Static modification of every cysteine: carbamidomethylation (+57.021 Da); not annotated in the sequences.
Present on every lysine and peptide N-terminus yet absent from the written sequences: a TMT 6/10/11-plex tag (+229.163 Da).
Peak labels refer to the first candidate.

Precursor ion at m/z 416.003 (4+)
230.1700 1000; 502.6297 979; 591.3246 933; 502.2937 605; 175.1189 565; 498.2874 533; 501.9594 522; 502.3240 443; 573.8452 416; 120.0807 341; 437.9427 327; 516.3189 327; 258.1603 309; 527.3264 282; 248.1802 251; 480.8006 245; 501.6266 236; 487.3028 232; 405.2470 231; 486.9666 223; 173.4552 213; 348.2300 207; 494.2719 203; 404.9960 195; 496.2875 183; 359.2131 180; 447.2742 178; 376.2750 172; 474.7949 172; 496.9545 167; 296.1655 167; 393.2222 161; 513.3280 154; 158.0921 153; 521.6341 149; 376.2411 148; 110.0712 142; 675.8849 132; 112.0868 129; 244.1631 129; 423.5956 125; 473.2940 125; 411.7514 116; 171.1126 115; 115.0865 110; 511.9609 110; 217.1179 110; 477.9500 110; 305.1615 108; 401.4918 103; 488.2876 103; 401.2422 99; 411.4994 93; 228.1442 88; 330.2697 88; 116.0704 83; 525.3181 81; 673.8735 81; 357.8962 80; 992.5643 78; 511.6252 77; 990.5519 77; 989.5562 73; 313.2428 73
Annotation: y1 +R = 175.1189, y3 +AF = 393.2222, y4 +T = 494.2719, y5 +P = 591.3246, y5++ = 296.1655, y6++ +K = 474.7949, y7++ +T = 525.3181, y8++ +P = 573.8452, b1 +E = 359.2131, b2++ +R = 258.1603, b7+++ = 423.5956, b8+++ +A = 447.2742, y1-NH3 = 158.0921, y2-NH3 = 305.1615, y7-H2O++ = 516.3189, b2-NH3 = 498.2874, b5-NH3++ = 527.3264, parent-H2O++++ = 411.4994, R-NH3 immonium = 112.0868, F immonium = 120.0807, whole tag = 230.1700, parent-H2O++++ isotope = 411.7514
Ranking:
#1 ERPTKPTAFR, 0.99
Intensity explained: 45%
Bonds covered: 9 of 9
Neutral mass: 1659.983 Da
Order not shown by the fragments: none

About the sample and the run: Biological source: Homo sapiens. Conditions of this sample: material: sperm from semen; clinical group: normal. The peptides come from proteins digested with trypsin. For these measurements the instrument was Orbitrap Fusion and fragmentation was done by HCD.